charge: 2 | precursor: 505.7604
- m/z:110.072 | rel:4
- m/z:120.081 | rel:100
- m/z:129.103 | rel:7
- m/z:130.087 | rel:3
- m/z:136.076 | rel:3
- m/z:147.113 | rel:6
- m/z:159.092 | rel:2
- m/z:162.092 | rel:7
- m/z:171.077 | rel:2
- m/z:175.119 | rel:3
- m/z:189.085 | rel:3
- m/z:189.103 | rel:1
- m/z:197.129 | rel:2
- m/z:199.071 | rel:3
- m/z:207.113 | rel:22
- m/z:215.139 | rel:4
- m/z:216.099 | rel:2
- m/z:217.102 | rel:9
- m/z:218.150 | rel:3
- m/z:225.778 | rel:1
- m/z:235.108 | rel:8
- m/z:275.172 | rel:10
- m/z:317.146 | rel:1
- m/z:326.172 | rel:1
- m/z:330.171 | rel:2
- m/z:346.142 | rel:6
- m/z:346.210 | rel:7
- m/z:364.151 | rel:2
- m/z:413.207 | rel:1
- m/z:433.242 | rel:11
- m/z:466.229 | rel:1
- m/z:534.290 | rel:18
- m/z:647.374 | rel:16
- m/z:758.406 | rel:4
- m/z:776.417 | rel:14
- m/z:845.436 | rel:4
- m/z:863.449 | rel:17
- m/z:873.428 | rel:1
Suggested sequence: FSELTSAGAK
Chance of being right: 99%
Other possibilities: nothing close
Calculated monoisotopic mass: 1009.5080 Da
Mass error: -1.8 ppm
Intensity explained: 86%
Bonds covered: 9 of 9
Neutral mass: 1009.506 Da
Fragment ions:
120.081  F immonium
129.103  y1-H2O+
130.087  y1-NH3+
147.113  y1+
197.129  internal LT-H2O
207.113  a2+
215.139  internal LT
216.099  internal SAG
218.150  y2+
235.108  b2+
275.172  y3+
317.146  internal TSAG
346.142  b3-H2O+
346.210  y4+
364.151  b3+
433.242  y5+
534.290  y6+
647.374  y7+
758.406  y8-H2O+
776.417  y8+
845.436  y9-H2O+
863.449  y9+

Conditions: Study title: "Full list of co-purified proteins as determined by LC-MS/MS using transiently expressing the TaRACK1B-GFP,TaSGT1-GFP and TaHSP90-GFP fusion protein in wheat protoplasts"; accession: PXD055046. The sample was obtained from Triticum aestivum. GFP-tagged wheat proteins TaRACK1B, TaSGT1 and TaHSP90 were transiently expressed in wheat protoplasts and immunoprecipitated to identify their co-purifying interacting proteins by LC-MS/MS. Each run holds the pull-down of one bait protein. Experimental condition: material: protoplasts; genotype: transient expression of TaSGT1-GFP; treatment: bait TaSGT1-GFP; time: 16 h after transfection; extract: immunoprecipitation eluate. Enzyme used for proteolysis: trypsin. MS/MS fragmentation: HCD.